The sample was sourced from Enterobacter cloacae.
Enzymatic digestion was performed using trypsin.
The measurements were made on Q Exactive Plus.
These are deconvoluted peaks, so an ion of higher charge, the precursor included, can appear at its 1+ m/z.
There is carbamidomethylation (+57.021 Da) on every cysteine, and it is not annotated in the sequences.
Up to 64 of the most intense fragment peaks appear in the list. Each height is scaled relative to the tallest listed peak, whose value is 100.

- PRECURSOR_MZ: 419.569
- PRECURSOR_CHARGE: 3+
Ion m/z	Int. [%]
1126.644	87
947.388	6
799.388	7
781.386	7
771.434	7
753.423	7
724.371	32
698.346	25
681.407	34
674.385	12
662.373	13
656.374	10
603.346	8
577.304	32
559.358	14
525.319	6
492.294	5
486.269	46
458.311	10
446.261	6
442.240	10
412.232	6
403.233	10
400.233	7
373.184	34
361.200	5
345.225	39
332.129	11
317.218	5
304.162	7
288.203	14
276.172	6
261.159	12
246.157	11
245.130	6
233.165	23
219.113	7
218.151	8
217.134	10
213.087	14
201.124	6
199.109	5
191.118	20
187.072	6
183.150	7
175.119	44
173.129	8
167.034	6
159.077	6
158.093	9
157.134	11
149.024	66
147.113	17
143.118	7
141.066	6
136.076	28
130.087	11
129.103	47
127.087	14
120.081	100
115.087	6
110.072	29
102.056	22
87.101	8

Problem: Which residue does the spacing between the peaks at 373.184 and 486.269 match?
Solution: The peaks are 113.085 apart, matching leucine or isoleucine (L/I) with residue mass 113.084.

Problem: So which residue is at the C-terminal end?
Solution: It is arginine (R).

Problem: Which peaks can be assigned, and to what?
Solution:
* 102.056 = imm. E
* 158.093 = y(1)-NH3
* 175.119 = y(1)
* 288.203 = y(2)
* 345.225 = y(3)
* 373.184 = b(3)
* 458.311 = y(4)
* 486.269 = b(4)
* 559.358 = y(5)
* 656.374 = y(6)-H2O
* 674.385 = y(6)
* 698.346 = b(6)
* 753.423 = y(7)-H2O
* 771.434 = y(7)
* 781.386 = b(7)-H2O

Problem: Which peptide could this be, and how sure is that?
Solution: RSELPDTLGLR [99%]

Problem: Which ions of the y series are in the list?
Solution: y1, y2, y3, y4, y5, y6 and y7.

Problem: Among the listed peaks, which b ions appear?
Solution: b3, b4 and b6.